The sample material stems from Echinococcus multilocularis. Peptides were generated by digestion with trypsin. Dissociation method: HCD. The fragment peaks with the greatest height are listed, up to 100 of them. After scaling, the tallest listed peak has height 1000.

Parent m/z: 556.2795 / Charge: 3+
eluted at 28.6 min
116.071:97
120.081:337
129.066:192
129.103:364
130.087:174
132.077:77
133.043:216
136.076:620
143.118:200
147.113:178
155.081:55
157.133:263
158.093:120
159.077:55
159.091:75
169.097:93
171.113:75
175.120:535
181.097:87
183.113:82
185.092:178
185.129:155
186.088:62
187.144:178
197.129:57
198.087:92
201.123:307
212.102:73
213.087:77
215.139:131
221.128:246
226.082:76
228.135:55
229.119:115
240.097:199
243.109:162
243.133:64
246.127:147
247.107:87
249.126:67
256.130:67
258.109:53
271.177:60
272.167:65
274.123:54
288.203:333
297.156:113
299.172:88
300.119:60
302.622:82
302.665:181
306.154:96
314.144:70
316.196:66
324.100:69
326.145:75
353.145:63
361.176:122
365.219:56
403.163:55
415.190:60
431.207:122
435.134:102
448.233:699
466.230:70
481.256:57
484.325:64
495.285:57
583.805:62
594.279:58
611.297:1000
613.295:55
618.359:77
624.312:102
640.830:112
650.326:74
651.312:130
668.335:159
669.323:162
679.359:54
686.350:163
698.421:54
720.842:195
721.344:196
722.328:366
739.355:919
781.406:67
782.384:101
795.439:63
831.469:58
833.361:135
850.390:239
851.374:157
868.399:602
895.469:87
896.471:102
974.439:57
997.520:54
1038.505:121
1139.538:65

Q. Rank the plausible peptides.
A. LANQTTGLEQYC[+57.0215]LR
Certainty: very high, 99%
Close rivals: none

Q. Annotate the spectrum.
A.
133.043	Imm-C(cam)
136.076	Imm-Y
143.118	internal GL-CO
157.133	a2
158.093	y1-NH3
159.077	internal TG
171.113	internal GL
175.120	y1
185.129	b2
186.088	internal AN
215.139	internal LE-CO
240.097	internal EQ-H2O
243.109	internal NQ
243.133	internal LE
246.127	internal C[+57.0215]L-CO
258.109	internal EQ
271.177	a3
274.123	internal C[+57.0215]L
288.203	y2
299.172	b3
306.154	y4²⁺
314.144	internal ANQ
324.100	internal YC[+57.0215]
431.207	y3-NH3
448.233	y3
611.297	y4
668.335	b7-H2O
669.323	b7-NH3
686.350	b7
722.328	y5-NH3
739.355	y5
850.390	y6-H2O
851.374	y6-NH3
868.399	y6
1038.505	y8
1139.538	y9

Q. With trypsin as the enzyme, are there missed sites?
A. None were missed.

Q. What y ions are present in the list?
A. y1, y2, y3, y4, y5, y6, y8 and y9.

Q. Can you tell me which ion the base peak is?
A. The annotation at m/z 611.297 is y4, which stands for the last 4 residues (YCLR), charge 1+.